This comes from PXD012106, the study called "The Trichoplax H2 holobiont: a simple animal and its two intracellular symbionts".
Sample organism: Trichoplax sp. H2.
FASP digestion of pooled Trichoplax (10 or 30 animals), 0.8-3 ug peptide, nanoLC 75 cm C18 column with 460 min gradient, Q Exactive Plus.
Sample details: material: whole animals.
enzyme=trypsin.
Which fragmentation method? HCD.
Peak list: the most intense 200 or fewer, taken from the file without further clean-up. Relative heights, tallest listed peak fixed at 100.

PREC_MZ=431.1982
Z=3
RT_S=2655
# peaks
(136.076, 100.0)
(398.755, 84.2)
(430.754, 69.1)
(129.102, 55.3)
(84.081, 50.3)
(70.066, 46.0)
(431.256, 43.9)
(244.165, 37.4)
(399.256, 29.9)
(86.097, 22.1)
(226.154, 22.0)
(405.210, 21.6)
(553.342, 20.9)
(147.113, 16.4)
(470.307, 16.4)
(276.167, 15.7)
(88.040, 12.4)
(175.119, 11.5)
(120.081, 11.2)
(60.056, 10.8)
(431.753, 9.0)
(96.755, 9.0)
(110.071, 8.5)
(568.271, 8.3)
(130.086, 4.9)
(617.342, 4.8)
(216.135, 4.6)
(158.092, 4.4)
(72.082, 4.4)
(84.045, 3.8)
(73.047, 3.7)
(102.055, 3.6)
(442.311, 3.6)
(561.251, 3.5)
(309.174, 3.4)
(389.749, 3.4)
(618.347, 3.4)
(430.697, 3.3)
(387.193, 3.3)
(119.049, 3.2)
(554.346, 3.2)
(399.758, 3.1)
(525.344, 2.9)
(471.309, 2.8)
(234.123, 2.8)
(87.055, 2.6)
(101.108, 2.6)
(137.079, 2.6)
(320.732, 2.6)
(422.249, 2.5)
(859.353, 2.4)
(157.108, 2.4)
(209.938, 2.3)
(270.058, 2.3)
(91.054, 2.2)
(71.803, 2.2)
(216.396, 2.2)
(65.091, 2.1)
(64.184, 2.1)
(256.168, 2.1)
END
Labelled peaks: 84.045 [immonium E-H2O] | 84.081 [immonium K-NH3] | 88.040 [immonium D] | 101.108 [immonium K] | 102.055 [immonium E] | 136.076 [immonium Y] | 137.079 [immonium Y M+1] | 157.108 [y1-H2O+] | 158.092 [y1-NH3+] | 175.119 [y1+] | 216.135 [b2+] | 276.167 [y2+] | 405.210 [y3+] | 561.251 [b5+] | 568.271 [y4+]
Rank 1: SKETDYYETR [high, 99%]
Modifications: none | Molecular formula: C55H82N14O22 | Mass error: -0.0 ppm | Explained intensity: 29% | Backbone bonds with an ion: 6 of 9 | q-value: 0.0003 | Measured neutral mass: 1290.573 Da | Order not shown by the fragments: S1-K2, E3-D5